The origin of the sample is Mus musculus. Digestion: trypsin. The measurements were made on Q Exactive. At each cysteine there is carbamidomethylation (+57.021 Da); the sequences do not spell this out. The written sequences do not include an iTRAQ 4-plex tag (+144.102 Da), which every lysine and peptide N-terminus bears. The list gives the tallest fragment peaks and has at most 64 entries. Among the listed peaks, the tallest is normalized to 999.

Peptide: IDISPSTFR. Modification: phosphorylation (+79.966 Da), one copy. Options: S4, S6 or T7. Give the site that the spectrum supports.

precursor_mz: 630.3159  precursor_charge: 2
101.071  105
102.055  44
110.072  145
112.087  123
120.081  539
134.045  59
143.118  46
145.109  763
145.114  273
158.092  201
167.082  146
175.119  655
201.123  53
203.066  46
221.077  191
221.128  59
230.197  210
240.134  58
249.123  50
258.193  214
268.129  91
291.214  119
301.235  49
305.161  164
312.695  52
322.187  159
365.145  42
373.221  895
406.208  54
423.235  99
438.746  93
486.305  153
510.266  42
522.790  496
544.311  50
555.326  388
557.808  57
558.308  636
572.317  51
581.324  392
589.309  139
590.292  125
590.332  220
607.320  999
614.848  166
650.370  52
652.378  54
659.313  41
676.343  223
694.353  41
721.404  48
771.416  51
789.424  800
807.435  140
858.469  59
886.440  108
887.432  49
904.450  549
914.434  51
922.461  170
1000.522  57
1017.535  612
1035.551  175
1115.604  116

Judged by y4 at 510.266 and y5 at 607.320, the fit is to S4 and not to S6. y3 at 423.235, y4 at 510.266 and y5 at 607.320: consistent with S4, not with T7. S4 carries the modification: IDIS[+79.9663]PSTFR.

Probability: 90%
Interpreted peaks: {"175.12": "y1", "322.19": "y2", "423.24": "y3", "510.27": "y4", "607.32": "y5", "258.19": "b1", "373.22": "b2", "486.31": "b3", "158.09": "y1-NH3", "305.16": "y2-NH3", "406.21": "y3-NH3", "589.31": "y5-H2O", "590.29": "y5-NH3", "676.34": "y6-H3PO4", "789.42": "y7-H3PO4", "904.45": "y8-H3PO4", "555.33": "b4-H3PO4", "652.38": "b5-H3PO4", "230.20": "a1", "581.32": "precursor-H3PO4++", "221.13": "internal-TF-CO", "249.12": "internal-TF", "112.09": "R-NH3 immonium", "120.08": "F immonium", "145.11": "whole tag"}